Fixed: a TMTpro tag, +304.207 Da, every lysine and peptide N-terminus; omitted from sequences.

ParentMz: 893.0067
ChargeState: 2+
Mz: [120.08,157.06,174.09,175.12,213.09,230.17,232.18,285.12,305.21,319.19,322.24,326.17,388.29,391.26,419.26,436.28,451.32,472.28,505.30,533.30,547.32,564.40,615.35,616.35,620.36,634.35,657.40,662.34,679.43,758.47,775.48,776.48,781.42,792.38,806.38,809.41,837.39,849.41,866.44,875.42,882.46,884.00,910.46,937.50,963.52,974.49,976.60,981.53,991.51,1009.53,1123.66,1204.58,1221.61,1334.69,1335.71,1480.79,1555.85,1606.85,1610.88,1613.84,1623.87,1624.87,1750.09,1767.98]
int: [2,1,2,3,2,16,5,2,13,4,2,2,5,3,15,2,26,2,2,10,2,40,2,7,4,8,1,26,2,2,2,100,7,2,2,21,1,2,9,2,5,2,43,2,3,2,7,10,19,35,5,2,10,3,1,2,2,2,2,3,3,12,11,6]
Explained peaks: 451.32 is y(1) +K | 564.40 is y(2) +L | 679.43 is y(3) +D | 776.48 is y(4) +P | 976.60 is y(6) +TV | 1123.66 is y(7) +F | 419.26 is b(1) +N | 533.30 is b(2) +N | 662.34 is b(3) +E | 809.41 is b(4) +F | 910.46 is b(5) +T | 1009.53 is b(6) +V | 1221.61 is b(8) +PD | 1334.69 is b(9) +L | 758.47 is y(4)-H2O | 792.38 is b(4)-NH3 | 991.51 is b(6)-H2O | 1204.58 is b(8)-NH3 | 391.26 is a(1) | 505.30 is a(2) | 634.35 is a(3) | 781.42 is a(4) | 882.46 is a(5) | 981.53 is a(6) | 884.00 is prec-H2O++ | 213.09 is internal-PD | 326.17 is internal-PDL | 120.08 is immonium F | 305.21 is intact tag
What it could be:
#1 NNEFTVPDLK, very high
Modified residues: only the fixed ones
Mass error: +1.3 ppm
Matched intensity: 77%
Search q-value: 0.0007
Protein: Titin (Ttn, A2ASS6)
Taxon: Mus musculus
Neutral mass: 1783.999 Da
Residues the ladder does not order: none

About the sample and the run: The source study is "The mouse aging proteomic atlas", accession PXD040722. The sample was obtained from Mus musculus. Experimental condition: strain: C57BL/6J; genotype: wild type; mixed in run: ages 6, 15, 24 and 30 months. Enzymatic digestion was performed using trypsin. Spectra from Orbitrap Fusion Lumos.